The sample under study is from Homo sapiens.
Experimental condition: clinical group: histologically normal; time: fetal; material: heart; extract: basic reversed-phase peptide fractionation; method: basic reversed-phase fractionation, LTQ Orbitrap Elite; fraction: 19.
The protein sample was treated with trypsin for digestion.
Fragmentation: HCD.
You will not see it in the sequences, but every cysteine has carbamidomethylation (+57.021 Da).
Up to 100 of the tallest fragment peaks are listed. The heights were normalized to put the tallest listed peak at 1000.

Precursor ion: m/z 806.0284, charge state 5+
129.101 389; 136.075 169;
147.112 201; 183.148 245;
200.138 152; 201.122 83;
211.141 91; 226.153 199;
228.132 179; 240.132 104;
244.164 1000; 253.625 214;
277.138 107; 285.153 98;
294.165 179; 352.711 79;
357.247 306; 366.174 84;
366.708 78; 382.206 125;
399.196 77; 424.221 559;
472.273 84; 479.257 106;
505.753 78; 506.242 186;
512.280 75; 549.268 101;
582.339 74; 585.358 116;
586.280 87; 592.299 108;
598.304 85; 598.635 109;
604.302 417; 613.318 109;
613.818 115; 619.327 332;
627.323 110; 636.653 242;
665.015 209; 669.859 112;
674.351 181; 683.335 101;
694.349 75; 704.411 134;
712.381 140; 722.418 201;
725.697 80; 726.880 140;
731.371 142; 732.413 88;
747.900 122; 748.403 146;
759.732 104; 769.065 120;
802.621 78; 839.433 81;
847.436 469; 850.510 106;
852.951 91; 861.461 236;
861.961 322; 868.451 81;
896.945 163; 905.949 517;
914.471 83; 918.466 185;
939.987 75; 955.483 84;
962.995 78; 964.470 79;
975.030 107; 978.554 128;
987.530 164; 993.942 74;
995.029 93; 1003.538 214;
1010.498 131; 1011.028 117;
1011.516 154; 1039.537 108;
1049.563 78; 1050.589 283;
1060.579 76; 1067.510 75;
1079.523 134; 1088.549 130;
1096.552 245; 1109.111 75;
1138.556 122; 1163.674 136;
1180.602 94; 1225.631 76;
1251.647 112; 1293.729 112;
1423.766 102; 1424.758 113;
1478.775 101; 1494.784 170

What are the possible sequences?
HRPDLIDYSKLNKDDPIGNINLAMEIAEKHLDIPK
Confidence: very high

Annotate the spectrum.
129.101	y1-H2O
136.075	Y immonium
147.112	y1
183.148	int(PI-CO)
200.138	int(LN-CO)
211.141	int(PI)
226.153	y2-H2O
228.132	int(LN)
244.164	y2
253.625	b4^2
277.138	b2-NH3
285.153	int(IGN)
294.165	b2
352.711	y6-H2O^2
357.247	y3
366.174	int(HLD)
366.708	b6^2
382.206	int(PIGN)
399.196	int(GNIN)
424.221	b7^2
472.273	y4
479.257	int(HLDI)
505.753	b8^2
506.242	b4
549.268	b9^2
582.339	y10^2
585.358	y5
604.302	b15^3
613.318	b10^2
613.818	b10^2 M+1
619.327	b5
636.653	b16^3
669.859	b11^2
674.351	b17^3
704.411	y6-H2O
712.381	y12^2
722.418	y6
726.880	b12^2
731.371	b19^3
732.413	b6
747.900	y13^2
748.403	y13^2 M+1
769.065	b20^3
802.621	precursor-NH3^5
839.433	b14-H2O^2
847.436	b7
850.510	y7
852.951	y15-NH3^2
861.461	y15^2
861.961	y15^2 M+1
868.451	b23^3
896.945	b15-H2O^2
905.949	b15^2
975.030	y17^2
995.029	y18-NH3^2
1003.538	y18^2
1010.498	b8
1011.028	b17^2
1039.537	b18^2
1050.589	y9
1079.523	b9-H2O
1096.552	b19^2
1163.674	y10
1225.631	b10
1423.766	y12
1424.758	y12 M+1
1494.784	y13